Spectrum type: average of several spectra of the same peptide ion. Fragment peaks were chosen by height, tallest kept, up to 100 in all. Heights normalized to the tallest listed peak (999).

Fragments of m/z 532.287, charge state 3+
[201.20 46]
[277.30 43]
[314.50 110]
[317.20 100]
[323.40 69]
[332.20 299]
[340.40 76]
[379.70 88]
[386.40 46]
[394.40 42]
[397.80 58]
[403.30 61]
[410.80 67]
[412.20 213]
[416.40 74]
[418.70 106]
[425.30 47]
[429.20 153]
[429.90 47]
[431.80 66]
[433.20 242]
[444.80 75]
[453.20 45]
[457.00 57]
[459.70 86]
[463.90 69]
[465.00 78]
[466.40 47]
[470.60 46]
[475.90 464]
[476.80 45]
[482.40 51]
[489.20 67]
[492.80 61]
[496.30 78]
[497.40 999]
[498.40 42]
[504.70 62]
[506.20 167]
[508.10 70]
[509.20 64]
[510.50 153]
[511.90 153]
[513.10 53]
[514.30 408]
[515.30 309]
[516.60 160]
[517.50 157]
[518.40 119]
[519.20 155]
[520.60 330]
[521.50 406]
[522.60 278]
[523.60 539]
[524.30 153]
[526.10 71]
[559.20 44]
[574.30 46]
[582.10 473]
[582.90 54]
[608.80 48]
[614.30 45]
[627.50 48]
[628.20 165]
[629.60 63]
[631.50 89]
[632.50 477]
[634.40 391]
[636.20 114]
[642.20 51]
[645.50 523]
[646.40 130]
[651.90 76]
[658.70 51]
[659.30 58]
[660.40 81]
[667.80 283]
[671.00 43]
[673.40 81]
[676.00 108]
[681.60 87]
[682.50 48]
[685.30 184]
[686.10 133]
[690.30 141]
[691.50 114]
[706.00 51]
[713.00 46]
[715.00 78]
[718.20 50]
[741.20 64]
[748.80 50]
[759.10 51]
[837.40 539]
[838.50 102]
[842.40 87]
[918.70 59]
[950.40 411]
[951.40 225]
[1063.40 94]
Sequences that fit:
  FIEDGGAFLIVTGQK, 0.99
Mods: none
Share of listed intensity explained: 34%
Backbone bonds with an ion: 6 of 14
Source protein: Uncharacterized protein C4.03c (SPBC4.03c, Q9USS7)
Organism: Schizosaccharomyces pombe
Residues whose order the peaks leave open: F1-I2, E3-A7, I10-V11, G13-K15
Fragment ions: 332.20 y3, 433.20 y4, 645.50 y6, 379.70 y7++, 667.80 y13++, 690.30 b7, 837.40 b8, 950.40 b9, 475.90 b9++, 582.10 b11++, 632.50 b12++, 514.30 y5-H2O, 646.40 y6 isotope, 838.50 b8 isotope, 951.40 b9 isotope

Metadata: The material is from Schizosaccharomyces pombe. Precursors were fragmented using CID. Expect fragment mass errors of up to 0.5 m/z.